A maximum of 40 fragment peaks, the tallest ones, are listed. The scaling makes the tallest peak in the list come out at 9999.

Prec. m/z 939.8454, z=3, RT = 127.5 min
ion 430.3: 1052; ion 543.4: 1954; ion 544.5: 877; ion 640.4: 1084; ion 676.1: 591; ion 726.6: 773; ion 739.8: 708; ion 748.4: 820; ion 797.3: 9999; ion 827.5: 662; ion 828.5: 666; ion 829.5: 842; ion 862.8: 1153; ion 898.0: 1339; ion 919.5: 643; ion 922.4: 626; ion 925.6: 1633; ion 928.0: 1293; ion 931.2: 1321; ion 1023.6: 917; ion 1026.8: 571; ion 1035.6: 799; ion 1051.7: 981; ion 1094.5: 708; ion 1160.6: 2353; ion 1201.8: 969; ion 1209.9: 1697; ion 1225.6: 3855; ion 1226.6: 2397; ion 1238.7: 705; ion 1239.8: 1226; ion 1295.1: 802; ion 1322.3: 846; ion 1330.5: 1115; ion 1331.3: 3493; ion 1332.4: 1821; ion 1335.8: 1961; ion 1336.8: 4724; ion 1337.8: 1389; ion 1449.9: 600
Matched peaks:
726.6  b6
739.8  b14^2
748.4  y6
797.3  b15^2
862.8  b16^2
898.0  b17^2
919.5  y8-NH3
925.6  a8
1023.6  y9
1026.8  b20-H2O^2
1035.6  b20^2
1094.5  y10
1160.6  y23^2
1201.8  b23^2
1209.9  y24^2
1225.6  y11
1226.6  y11 iso1
1322.3  b25^2
Ranking:
* [TMT6plex]-GLVGAVARPTGGIVDMASSTFQGIQR [0.90]
Mods: a TMT 6/10/11-plex tag on the N-terminus
Calculated mass: 2816.5170 Da
Precursor error: -0.9 ppm
Explained intensity: 52%
Backbone bonds with an ion: 10 of 25
Species: Homo sapiens
Observed mass: 2816.514 Da
Order not fixed by the main ion series: G1-L2, G4-V6, A7-V14, S18-T20, F21-G23, I24-Q25

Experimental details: Origin (species): Homo sapiens. Protease: trypsin. Spectra were acquired by CID fragmentation; the instrument was Orbitrap Fusion Lumos. MS2 resolution: low (0.5 m/z tolerance).